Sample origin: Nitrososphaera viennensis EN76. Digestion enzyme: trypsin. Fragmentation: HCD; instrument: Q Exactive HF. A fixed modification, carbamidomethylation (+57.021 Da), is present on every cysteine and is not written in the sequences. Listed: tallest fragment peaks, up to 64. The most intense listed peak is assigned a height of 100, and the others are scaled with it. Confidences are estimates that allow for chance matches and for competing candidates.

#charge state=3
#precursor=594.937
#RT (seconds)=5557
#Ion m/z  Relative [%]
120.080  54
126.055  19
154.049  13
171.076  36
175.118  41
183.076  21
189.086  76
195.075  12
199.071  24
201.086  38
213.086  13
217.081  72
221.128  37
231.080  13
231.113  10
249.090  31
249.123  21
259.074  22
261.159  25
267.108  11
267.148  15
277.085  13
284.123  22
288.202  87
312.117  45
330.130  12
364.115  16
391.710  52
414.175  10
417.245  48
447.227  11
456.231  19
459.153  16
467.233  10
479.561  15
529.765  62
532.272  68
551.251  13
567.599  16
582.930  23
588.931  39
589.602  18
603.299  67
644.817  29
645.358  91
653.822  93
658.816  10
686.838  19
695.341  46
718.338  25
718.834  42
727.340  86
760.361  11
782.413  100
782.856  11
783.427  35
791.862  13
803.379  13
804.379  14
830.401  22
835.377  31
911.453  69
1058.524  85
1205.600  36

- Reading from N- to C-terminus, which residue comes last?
  Arginine, written R.

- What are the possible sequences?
  [+42.0106]-ASEM[+15.9949]TFFEHIDELR
Confidence: confident, 99%
Lower-ranked matches: nothing close

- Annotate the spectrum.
  782.41 → y6
653.82 → y10++
645.36 → y5
288.20 → y2
727.34 → y11++
1058.52 → y8
189.09 → int(SE-CO)
217.08 → int(SE)
911.45 → y7
532.27 → y4
603.30 → y9++
529.77 → y8++
120.08 → immonium F
391.71 → y6++
417.25 → y3
695.34 → y11-CH4SO++
312.12 → b3-H2O
718.83 → y11-NH3++
175.12 → y1
588.93 → prec-H2O+++
201.09 → b2
221.13 → int(TF-CO)
1205.60 → y9
249.09 → int(M[+15.9949]T)
835.38 → y13++
644.82 → y10-H2O++
718.34 → y11-H2O++
199.07 → int(SE-H2O)
259.07 → int(EM[+15.9949]-H2O)
249.12 → int(TF)
183.08 → b2-H2O
456.23 → y7++
364.12 → int(SEM[+15.9949])
459.15 → b4-H2O
803.38 → y13-CH4SO++
231.08 → int(M[+15.9949]T-H2O)
791.86 → y12++
277.09 → int(EM[+15.9949])
330.13 → b3
782.86 → y12-H2O++
447.23 → y7-H2O++
267.11 → int(EH)
231.11 → int(TF-H2O)
414.18 → int(FEH)

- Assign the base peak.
  The peak at m/z 782.413 is y6: the last 6 residues (HIDELR), charge 1+.